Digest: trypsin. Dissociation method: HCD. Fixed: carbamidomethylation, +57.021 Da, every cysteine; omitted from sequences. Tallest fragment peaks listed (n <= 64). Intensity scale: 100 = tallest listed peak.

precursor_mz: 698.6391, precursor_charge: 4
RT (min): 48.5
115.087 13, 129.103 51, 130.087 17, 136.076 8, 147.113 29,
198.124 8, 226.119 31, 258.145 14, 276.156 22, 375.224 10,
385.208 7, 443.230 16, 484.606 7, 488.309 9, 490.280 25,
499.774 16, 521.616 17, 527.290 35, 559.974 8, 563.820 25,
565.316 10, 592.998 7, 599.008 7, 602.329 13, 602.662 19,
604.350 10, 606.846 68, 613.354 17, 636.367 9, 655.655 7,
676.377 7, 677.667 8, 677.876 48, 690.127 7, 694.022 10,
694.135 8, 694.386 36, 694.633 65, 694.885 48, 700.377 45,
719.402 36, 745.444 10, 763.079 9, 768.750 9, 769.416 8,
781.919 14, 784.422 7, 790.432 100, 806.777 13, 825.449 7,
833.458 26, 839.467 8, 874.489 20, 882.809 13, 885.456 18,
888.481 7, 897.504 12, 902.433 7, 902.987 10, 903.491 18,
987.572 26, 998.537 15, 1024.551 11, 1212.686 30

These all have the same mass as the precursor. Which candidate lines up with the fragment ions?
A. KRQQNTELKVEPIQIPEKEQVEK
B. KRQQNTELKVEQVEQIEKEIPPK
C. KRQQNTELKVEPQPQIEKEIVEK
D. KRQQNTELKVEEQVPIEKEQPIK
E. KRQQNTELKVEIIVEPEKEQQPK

Choose C, KRQQNTELKVEPQPQIEKEIVEK.

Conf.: high, 99%
Annotation: {"y1-H2O": 129.103, "y1-NH3": 130.087, "y1": 147.113, "int. PQ-CO": 198.124, "int. PQ": 226.119, "y2-H2O": 258.145, "y2": 276.156, "y3": 375.224, "b7(2+)": 443.230, "b12(3+)": 484.606, "y4": 488.309, "b8(2+)": 499.774, "b13(3+)": 527.290, "b9(2+)": 563.820, "b15(3+)": 602.329, "b15(3+) iso1": 602.662, "b10-H2O(2+)": 604.350, "y10(2+)": 606.846, "b10(2+)": 613.354, "y16(3+)": 636.367, "b11(2+)": 677.876, "p-H2O(4+)": 694.135, "p-NH3(4+)": 694.386, "p-NH3(4+) iso1": 694.633, "p-NH3(4+) iso2": 694.885, "y12(2+)": 719.402, "y6": 745.444, "b19(3+)": 768.750, "b13-NH3(2+)": 781.919, "b13(2+)": 790.432, "y14(2+)": 833.458, "b21(3+)": 839.467, "y7": 874.489, "b7": 885.456, "y22(3+)": 888.481, "y15(2+)": 897.504, "b15(2+)": 902.987, "b15(2+) iso1": 903.491, "y8": 987.572, "b8": 998.537, "y10": 1212.686}